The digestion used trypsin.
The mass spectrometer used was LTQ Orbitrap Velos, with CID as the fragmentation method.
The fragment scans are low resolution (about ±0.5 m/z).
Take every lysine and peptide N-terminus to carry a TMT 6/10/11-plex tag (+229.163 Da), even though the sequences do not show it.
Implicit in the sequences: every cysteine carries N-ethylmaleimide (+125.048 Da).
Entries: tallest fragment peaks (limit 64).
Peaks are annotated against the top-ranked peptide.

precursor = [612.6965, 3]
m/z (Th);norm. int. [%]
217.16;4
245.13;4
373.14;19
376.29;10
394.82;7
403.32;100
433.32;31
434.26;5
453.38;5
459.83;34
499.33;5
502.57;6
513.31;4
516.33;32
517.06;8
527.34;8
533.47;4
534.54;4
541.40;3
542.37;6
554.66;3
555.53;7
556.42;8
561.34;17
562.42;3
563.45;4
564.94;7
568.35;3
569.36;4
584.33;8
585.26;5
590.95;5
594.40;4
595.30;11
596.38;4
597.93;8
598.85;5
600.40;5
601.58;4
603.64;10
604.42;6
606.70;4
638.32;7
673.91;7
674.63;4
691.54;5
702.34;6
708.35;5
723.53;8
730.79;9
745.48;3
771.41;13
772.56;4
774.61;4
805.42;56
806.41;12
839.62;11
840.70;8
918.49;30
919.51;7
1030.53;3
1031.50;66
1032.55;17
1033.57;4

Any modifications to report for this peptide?
The answer is no.

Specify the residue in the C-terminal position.
The residue is lysine (K).

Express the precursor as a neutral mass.
1835.068 Da, found by subtracting 1.00728 from the m/z and multiplying the difference by 3.

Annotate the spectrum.
  376.29 y1 +K
  433.32 y2 +G
  217.16 y2++
  561.34 y3 +Q
  708.35 y4 +F
  805.42 y5 +P
  403.32 y5++
  533.47 y7++ +FL
  597.93 y8++ +E
  771.41 b5
  1031.50 b7 +FL
  516.33 b7++
  564.94 b8++ +P
  638.32 b9++ +F
  702.34 b10++ +Q
  730.79 b11++ +G
  459.83 y6++ or b6++
  918.49 y6 or b6
  434.26 y2 iso1
  562.42 y3 iso1
  772.56 b5 iso1
  806.41 y5 iso1
  1032.55 b7 iso1

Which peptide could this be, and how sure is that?
IDALEFLPFQGK
Posterior probability: 99%